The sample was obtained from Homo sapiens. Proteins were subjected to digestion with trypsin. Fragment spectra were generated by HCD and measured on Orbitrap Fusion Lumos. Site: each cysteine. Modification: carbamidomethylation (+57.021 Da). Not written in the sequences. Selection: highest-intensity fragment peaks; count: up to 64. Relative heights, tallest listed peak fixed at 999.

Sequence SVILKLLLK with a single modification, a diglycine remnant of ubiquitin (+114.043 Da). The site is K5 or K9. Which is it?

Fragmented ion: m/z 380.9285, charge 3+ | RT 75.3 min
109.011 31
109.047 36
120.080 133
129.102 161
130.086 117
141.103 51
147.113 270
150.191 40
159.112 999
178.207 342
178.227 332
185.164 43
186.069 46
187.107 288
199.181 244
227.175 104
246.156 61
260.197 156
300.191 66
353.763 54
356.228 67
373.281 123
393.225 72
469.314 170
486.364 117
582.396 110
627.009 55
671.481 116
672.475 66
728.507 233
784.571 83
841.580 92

The site of modification is K5; the peptide is SVILK[+114.0429]LLLK. K5, not K9, is consistent with y1 at 147.113, y2 at 260.197 and y3 at 373.281.

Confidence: secure
Assigned peaks:
ion	m/z
y1	147.11
y2	260.20
y3	373.28
y4	486.36
y5	728.51
y6	841.58
b2	187.11
b3	300.19
y1-H2O	129.10
y1-NH3	130.09
a2	159.11
IL-CO internal	199.18
IL internal	227.18
LK[+114.0429] internal	356.23
ILK[+114.0429] internal	469.31
ILK[+114.0429]L internal	582.40